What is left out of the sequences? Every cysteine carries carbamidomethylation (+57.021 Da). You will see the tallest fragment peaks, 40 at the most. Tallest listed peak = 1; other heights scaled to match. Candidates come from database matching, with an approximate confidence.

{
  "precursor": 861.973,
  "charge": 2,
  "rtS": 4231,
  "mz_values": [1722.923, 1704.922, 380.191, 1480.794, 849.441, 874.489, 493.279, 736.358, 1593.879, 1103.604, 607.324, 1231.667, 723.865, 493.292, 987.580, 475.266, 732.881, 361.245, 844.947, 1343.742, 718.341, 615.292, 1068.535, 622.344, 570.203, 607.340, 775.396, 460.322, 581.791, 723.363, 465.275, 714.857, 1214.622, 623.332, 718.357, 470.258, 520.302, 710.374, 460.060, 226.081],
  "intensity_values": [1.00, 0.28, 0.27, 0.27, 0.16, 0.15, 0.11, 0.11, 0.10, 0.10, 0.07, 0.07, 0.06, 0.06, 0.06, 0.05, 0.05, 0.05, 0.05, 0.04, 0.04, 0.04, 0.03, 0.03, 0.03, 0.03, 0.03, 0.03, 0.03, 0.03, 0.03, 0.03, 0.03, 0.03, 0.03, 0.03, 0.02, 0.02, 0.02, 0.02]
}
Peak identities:
- p, 1722.92
- b3, 380.19
- y13, 1480.79
- b7, 849.44
- y8, 874.49
- b4, 493.28
- b6, 736.36
- y14, 1593.88
- y11-NH3 2+, 607.32
- b13-NH3 2+, 723.87
- y9, 987.58
- b4-H2O, 475.27
- y3, 361.25
- y12, 1343.74
- y4, 460.32
- b10 2+, 581.79
- b13-H2O 2+, 723.36
- b6-H2O, 718.36
- IQDI internal, 470.26
Peptide: ELHIQDIPSETVTLK - very strong, 99%
Mods: none
Chemical formula: C76H127N19O26
Monoisotopic mass: 1721.9200 Da
Cleavages seen: 9 of 14
Protein match: Uncharacterized protein C691.05c (pi030, O13621)
Position in protein: 465-479
Species: Schizosaccharomyces pombe
Order not fixed by the main ion series: Q5-D6, P8-E10, T13-K15

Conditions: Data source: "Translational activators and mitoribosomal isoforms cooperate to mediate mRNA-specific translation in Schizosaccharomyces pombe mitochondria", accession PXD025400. Sample organism: Schizosaccharomyces pombe 927. Sample details: material: mitochondria; extract: anti-cMyc immunoprecipitate. Enzyme: trypsin. Instrument | timsTOF Pro.